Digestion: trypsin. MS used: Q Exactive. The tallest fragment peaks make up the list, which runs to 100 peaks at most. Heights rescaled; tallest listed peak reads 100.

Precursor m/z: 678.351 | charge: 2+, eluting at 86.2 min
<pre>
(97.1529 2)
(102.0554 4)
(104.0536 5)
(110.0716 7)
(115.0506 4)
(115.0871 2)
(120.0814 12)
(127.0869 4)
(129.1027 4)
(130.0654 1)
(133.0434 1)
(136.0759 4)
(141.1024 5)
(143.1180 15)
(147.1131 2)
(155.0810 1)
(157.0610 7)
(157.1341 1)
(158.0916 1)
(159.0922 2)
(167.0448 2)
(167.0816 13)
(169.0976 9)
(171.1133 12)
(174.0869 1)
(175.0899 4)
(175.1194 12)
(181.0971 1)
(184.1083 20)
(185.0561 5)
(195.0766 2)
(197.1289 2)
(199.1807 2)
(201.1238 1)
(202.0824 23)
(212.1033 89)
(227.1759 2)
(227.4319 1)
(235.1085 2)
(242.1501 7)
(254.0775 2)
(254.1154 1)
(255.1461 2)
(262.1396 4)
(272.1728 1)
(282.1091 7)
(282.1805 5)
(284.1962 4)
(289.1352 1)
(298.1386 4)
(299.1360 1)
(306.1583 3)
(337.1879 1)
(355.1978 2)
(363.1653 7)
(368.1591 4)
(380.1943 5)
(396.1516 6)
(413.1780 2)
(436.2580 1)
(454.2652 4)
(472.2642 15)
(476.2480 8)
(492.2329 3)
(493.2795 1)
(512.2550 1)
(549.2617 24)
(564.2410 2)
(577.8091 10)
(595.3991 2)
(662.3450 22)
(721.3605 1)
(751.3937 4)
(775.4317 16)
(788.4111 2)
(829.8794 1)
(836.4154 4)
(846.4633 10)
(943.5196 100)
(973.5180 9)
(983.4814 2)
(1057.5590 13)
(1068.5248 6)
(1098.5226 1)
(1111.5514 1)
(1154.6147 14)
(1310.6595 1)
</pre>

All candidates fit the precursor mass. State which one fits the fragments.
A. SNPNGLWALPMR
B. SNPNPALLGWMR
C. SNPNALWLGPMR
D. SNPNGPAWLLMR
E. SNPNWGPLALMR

Answer: B

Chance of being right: 0.99
Marked peaks:
m/z 943.5196: y8
m/z 212.1033: int NP
m/z 549.2617: y4
m/z 202.0824: b2
m/z 662.3450: y5
m/z 184.1083: int NP-CO
m/z 775.4317: y6
m/z 472.2642: y8(2+)
m/z 143.1180: int LG-CO
m/z 1154.6147: y10
m/z 1057.5590: y9
m/z 171.1133: int LG
m/z 175.1194: y1
m/z 577.8091: y10(2+)
m/z 846.4633: y7
m/z 169.0976: int PA
m/z 282.1091: b3-NH3
m/z 396.1516: b4-NH3
m/z 104.0536: immonium M
m/z 380.1943: int PNPA
m/z 282.1805: int PAL
m/z 185.0561: b2-NH3
m/z 141.1024: int PA-CO
m/z 284.1962: int LLG
m/z 306.1583: y2
m/z 492.2329: y3
m/z 227.1759: int LL
m/z 199.1807: int LL-CO
m/z 564.2410: b6-NH3
m/z 159.0922: immonium W
m/z 413.1780: b4
m/z 158.0916: y1-NH3
m/z 299.1360: b3
m/z 493.2795: int PNPAL
m/z 174.0869: a2
m/z 289.1352: y2-NH3
Probable second peptide in the scan: VPGTVPAEPSDFGQEFLDK, 3+, precursor 678.33. Ions: y1 147.1131, b2 197.1289, y2 262.1396, b4 355.1978, b5 454.2652, b8 751.3937, y7 836.4154, y8 983.4814